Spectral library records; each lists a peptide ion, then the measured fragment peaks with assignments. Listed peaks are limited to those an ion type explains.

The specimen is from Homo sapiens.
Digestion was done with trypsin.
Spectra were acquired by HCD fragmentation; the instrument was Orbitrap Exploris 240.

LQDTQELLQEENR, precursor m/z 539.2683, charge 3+
158.093: 119 <y1-NH3> | 175.119: 424 <y1> | 225.124: 95 <b2-NH3> | 230.115: 126 <int. TQ> | 242.151: 315 <b2>
244.093: 84 <int. QD> | 258.110: 114 <int. QE> | 272.137: 103 <y2-NH3> | 289.161: 337 <y2> | 329.149: 204 <y5-H2O^2>
357.176: 133 <b3> | 359.156: 98 <int. TQE> | 371.195: 82 <int. QEL> | 418.200: 290 <y3> | 458.224: 166 <b4>
474.184: 147 <int. DTQE> | 547.247: 656 <y4> | 569.260: 129 <b5-NH3> | 586.285: 144 <b5> | 657.290: 266 <y5-H2O>
658.282: 579 <y5-NH3> | 675.305: 999 <y5> | 697.314: 164 <b6-H2O> | 698.297: 93 <b6-NH3> | 715.327: 447 <b6>
770.383: 85 <y6-H2O> | 788.391: 668 <y6> | 811.388: 78 <b7-NH3> | 828.411: 76 <b7> | 901.478: 133 <y7>
Match confidence: firm, 99%

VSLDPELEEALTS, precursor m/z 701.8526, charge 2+
159.113: 348 <a2> | 187.109: 474 <b2> | 189.087: 437 <y2-H2O> | 207.097: 999 <y2> | 316.150: 188 <int. SLD>
330.130: 210 <int. EEA> | 340.186: 340 <int. PEL> | 415.220: 365 <b4> | 469.229: 213 <int. PELE> | 598.277: 245 <int. PELEE>
641.316: 195 <b6> | 669.312: 335 <int. PELEEA> | 736.389: 107 <b7-H2O> | 754.403: 265 <b7> | 883.442: 231 <b8>
970.471: 169 <y9-H2O> | 1012.483: 129 <b9> | 1083.524: 225 <b10>
Match confidence: firm, 99%

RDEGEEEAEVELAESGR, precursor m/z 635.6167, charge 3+
175.119: 361 <y1> | 319.172: 369 <y3> | 448.216: 405 <y4> | 519.252: 951 <y5> | 587.239: 210 <b5>
632.337: 646 <y6> | 716.287: 348 <b6> | 761.378: 808 <y7> | 845.326: 674 <b7> | 860.444: 371 <y8>
916.362: 441 <b8> | 1017.417: 195 <a9> | 1045.406: 999 <b9> | 1060.516: 462 <y10> | 1061.517: 589 <y10 iso1>
1273.525: 270 <b11>
Match confidence: firm, 99%